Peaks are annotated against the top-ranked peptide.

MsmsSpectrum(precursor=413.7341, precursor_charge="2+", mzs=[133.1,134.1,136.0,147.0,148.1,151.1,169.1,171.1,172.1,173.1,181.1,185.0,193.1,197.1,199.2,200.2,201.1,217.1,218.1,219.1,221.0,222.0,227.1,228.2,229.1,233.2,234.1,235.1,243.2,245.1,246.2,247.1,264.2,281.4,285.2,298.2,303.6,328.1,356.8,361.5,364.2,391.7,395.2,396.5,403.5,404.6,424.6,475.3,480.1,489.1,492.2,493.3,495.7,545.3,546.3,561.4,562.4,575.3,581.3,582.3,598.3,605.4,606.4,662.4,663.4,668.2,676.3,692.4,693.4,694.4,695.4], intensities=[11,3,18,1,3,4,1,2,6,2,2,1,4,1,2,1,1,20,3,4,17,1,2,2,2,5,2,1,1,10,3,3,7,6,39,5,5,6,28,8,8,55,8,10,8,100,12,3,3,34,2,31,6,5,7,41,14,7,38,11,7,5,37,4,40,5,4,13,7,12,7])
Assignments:
| m/z | ion |
|---|---|
| 404.6 | p-H2O 2+ |
| 663.4 | y6 |
| 606.4 | y5 |
| 493.3 | y4 |
| 221.0 | b2 |
| 133.1 | y1-H2O |
| 364.2 | y3 |
| 233.2 | y2-NH3 |
| 151.1 | y1 |
| 193.1 | a2 |
| 676.3 | b6 |
| 475.3 | y4-H2O |
| 247.1 | y4 2+ |
Hits:
- YGIENVK[Label:2H(4)] - almost certain
PTMs: a SILAC label on K7
Theoretical neutral mass: 825.4534 Da
Share of listed intensity explained: 34%
Bonds covered: 5 of 6
Taxon: Homo sapiens
Neutral mass: 825.454 Da
Order not shown by the fragments: N5-V6

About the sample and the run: In terms of species, the sample is from Homo sapiens. Experimental condition: strain: Flp-In T-REx 293; material: cells; time: 3 h induction. Cleavage enzyme: trypsin. The peptides were measured on LTQ Orbitrap Elite. Fragment tolerance: 0.5 m/z.